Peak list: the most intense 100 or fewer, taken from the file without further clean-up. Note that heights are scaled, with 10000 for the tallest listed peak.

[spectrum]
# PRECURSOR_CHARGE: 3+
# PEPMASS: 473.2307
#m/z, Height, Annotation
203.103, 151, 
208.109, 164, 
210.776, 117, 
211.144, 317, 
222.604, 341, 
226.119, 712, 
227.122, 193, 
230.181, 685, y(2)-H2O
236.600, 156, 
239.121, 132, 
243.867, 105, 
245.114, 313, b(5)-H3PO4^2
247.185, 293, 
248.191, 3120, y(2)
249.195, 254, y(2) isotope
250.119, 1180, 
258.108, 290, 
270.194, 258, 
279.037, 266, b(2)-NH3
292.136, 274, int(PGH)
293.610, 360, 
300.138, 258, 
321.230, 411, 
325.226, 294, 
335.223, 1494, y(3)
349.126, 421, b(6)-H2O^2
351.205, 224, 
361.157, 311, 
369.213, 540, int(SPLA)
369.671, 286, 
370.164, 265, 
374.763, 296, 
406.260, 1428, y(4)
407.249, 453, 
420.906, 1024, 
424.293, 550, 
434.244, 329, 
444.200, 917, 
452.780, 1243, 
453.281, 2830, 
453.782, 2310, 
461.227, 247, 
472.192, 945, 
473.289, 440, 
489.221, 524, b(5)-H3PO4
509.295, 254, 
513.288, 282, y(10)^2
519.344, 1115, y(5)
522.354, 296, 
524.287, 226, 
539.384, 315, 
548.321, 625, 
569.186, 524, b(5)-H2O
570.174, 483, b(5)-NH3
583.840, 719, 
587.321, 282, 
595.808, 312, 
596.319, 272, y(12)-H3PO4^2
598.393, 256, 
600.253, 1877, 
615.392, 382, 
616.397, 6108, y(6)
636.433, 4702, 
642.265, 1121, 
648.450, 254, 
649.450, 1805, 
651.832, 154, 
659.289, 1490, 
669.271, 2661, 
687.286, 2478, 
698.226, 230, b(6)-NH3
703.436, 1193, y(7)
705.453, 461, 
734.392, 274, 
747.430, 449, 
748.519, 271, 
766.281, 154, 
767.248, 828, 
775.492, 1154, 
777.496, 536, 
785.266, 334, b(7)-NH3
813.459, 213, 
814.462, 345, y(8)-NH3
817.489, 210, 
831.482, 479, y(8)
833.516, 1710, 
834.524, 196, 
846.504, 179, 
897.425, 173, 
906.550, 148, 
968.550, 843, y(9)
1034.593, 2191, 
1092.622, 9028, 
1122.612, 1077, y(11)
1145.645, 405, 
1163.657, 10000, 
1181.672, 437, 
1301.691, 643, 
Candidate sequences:
- QS[+79.9663]PGHQSPLASPK[+4.0251] (confidence 0.99)
Matched intensity: 25%
Backbone bonds with an ion: 10 of 12
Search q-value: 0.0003
Taxon: Homo sapiens
Measured neutral mass: 1416.670 Da

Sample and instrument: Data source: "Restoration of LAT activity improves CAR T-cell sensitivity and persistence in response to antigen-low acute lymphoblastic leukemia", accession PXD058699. In terms of species, the sample is from Homo sapiens. Peptides were produced with trypsin as the protease. Spectrometer: Q Exactive HF-X. Note that fragments of known charge are reported as if singly charged.